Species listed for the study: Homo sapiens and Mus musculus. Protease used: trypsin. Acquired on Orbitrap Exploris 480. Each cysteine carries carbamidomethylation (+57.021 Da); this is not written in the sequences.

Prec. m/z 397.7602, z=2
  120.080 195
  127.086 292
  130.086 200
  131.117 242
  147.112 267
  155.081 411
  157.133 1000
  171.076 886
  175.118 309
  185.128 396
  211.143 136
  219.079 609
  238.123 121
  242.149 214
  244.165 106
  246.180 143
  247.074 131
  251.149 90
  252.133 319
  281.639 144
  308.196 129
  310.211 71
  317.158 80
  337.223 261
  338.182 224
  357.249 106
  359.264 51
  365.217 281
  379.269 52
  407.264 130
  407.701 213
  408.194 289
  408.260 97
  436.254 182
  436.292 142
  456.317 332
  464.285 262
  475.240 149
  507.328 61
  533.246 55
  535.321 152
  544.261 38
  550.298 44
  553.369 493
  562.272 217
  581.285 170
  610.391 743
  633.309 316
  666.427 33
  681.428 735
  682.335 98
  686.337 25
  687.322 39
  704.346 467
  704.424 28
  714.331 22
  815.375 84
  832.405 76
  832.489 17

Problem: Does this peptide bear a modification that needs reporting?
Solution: No modifications to list.

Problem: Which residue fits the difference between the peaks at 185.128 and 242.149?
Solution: Peak-to-peak difference 57.021; matches glycine (G), residue mass 57.021.

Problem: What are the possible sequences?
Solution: LAGPPLVK (almost certain, 99%)

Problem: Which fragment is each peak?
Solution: 147.11: y1; 246.18: y2; 359.26: y3; 456.32: y4; 553.37: y5; 610.39: y6; 681.43: y7; 185.13: b2; 242.15: b3; 436.25: b5; 130.09: y1-NH3; 157.13: a2; 408.26: a5; 252.13: int(GPP); 308.20: int(PPL); 310.21: int(PLV); 365.22: int(GPPL); 407.26: int(PPLV)